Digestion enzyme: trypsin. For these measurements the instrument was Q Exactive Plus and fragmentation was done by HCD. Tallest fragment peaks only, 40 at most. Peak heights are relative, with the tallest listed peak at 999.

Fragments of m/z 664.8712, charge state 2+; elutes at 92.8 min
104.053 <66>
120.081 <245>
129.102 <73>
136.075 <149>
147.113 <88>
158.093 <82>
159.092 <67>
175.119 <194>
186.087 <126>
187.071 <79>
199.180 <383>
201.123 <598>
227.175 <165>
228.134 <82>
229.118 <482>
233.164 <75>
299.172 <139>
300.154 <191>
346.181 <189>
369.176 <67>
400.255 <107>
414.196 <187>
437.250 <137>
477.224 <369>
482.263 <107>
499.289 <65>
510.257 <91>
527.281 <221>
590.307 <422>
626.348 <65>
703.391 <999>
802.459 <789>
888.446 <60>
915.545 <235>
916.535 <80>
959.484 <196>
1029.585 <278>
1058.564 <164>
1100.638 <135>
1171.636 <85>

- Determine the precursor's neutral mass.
  From (m/z − 1.00728) × 2 we get 1327.728 Da.

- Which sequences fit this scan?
    DLANLVLIMGNR: very high, 99%

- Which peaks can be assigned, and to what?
  y1 +R (175.119), y3 +GN (346.181), y4 +M (477.224), y5 +I (590.307), y6 +L (703.391), y7 +V (802.459), y8 +L (915.545), y9 +N (1029.585), b2 +DL (229.118), b3 +A (300.154), b4 +N (414.196), b5 +L (527.281), b6 +V (626.348), y1-NH3 (158.093), b5-NH3 (510.257), a2 (201.123), a5 (499.289), int. AN (186.087), int. LI-CO (199.180), int. LI (227.175), int. NL (228.134), int. LAN (299.172), immonium M (104.053)

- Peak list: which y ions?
  y1, y3, y4, y5, y6, y7, y8 and y9.

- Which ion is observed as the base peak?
  The peak at m/z 703.391 is y6: the last 6 residues (LIMGNR), charge 1+.